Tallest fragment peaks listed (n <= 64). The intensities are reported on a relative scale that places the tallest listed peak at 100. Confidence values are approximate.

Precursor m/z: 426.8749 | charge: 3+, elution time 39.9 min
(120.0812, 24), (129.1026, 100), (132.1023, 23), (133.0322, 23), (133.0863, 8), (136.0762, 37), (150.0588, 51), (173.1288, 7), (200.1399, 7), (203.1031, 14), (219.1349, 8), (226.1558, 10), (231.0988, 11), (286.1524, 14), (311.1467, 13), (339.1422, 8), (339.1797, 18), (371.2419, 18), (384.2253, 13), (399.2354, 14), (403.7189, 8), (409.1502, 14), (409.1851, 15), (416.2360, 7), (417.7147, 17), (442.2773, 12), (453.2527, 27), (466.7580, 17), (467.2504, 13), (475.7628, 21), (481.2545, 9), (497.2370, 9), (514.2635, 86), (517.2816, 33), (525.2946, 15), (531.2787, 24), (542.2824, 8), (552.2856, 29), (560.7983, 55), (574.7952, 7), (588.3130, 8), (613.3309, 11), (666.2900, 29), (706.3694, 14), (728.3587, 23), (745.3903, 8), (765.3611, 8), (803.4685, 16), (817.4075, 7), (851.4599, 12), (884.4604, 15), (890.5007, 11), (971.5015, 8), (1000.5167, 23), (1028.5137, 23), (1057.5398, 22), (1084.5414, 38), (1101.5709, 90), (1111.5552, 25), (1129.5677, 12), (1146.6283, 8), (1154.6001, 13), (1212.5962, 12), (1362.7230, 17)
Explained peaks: 1101.5709 -> a10+; 514.2635 -> b4+; 150.0588 -> y1+; 666.2900 -> y6+; 1111.5552 -> b10-H2O+; 1000.5167 -> a9+; 1028.5137 -> b9+; 728.3587 -> b6+; 371.2419 -> a3+; 884.4604 -> b7+; 286.1524 -> b2+; 399.2354 -> b3+; 1129.5677 -> b10+; 613.3309 -> b5+; 497.2370 -> y9++; 971.5015 -> b8+; 765.3611 -> y7+
Peptide call: REIDVDRSGTM
Confidence: 0.99
Not ruled out: n/a
Elemental formula: C50H87N17O20S
Theoretical neutral mass: 1277.6034 Da
Mass error: -0.4 ppm
Explained intensity: 35%
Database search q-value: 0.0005
Species: Homo sapiens

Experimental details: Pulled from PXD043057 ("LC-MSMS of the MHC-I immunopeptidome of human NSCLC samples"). The sample was prepared from Homo sapiens. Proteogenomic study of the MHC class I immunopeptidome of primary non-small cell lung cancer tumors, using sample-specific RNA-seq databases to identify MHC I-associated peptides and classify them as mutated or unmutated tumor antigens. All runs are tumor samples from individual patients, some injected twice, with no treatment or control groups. Experimental condition: material: lung tumor tissue; clinical group: non-small cell lung carcinoma; extract: MHC class I immunoprecipitation (W6/32), eluted peptides. Proteolytic digestion was not part of the sample preparation. Acquisition instrument: orbitrap.